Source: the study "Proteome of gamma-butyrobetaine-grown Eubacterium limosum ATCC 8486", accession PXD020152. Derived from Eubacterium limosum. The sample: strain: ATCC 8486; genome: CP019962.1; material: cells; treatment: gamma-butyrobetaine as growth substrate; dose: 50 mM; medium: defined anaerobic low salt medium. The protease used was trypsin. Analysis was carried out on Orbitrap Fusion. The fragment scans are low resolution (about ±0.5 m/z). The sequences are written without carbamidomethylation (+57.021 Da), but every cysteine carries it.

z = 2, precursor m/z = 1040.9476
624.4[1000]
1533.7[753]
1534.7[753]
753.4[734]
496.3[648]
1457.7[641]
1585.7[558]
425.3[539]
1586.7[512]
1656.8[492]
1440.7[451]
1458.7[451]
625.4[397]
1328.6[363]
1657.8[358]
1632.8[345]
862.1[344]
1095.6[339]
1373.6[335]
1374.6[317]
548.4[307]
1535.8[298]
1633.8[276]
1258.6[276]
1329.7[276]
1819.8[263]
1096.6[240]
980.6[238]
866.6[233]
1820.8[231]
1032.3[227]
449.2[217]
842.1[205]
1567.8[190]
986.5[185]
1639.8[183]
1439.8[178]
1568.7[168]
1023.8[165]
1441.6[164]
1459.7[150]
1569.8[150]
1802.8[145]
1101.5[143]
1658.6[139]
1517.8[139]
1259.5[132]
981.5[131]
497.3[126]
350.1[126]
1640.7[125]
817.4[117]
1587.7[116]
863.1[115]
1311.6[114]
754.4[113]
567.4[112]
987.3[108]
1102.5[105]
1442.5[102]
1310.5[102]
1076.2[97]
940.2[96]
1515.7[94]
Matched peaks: 425.3 = y3+ +YSR, 496.3 = y4+ +A, 567.4 = y5+ +A, 624.4 = y6+ +G, 753.4 = y7+ +E, 980.6 = y9+ +NL, 1095.6 = y10+ +D, 1258.6 = y11+ +Y, 1373.6 = y12+ +D, 1533.7 = y13+ +C, 1632.8 = y14+ +V, 940.2 = y16++ +FV, 350.1 = b3+ +DSF, 449.2 = b4+ +V, 986.5 = b8+, 1101.5 = b9+ +D, 1328.6 = b11+ +NL, 1457.7 = b12+ +E, 1585.7 = b14+ +GA, 1656.8 = b15+ +A, 1819.8 = b16+ +Y, 1515.7 = y13-H2O+, 1310.5 = b11-H2O+, 1311.6 = b11-NH3+, 1567.8 = b14-H2O+, 1639.8 = b15-NH3+, 1802.8 = b16-NH3+, 548.4 = b5+ or y10++, 866.6 = y8+ or y15++, 1032.3 = prec-H2O++, 497.3 = y4+ iso1, 625.4 = y6+ iso1, 754.4 = y7+ iso1, 981.5 = y9+ iso1, 987.3 = b8+ iso1, 1096.6 = y10+ iso1, 1102.5 = b9+ iso1, 1259.5 = y11+ iso1, 1329.7 = b11+ iso1, 1374.6 = y12+ iso1, 1458.7 = b12+ iso1, 1534.7 = y13+ iso1, 1586.7 = b14+ iso1, 1633.8 = y14+ iso1, 1640.7 = b15-NH3+ iso1, 1657.8 = b15+ iso1, 1820.8 = b16+ iso1
Possible peptides: {"DSFVVCDYDNLEGAAYSR": "99%"}
PTMs: only the fixed ones
Formula: C89H129N23O33S
Calculated monoisotopic mass: 2079.8844 Da
Error: -1.8 ppm
Intensity explained: 83%
Bond coverage: 14 of 17
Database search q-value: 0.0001
Neutral mass: 2079.881 Da
Residues whose order the peaks leave open: D1-S2, N10-L11, S17-R18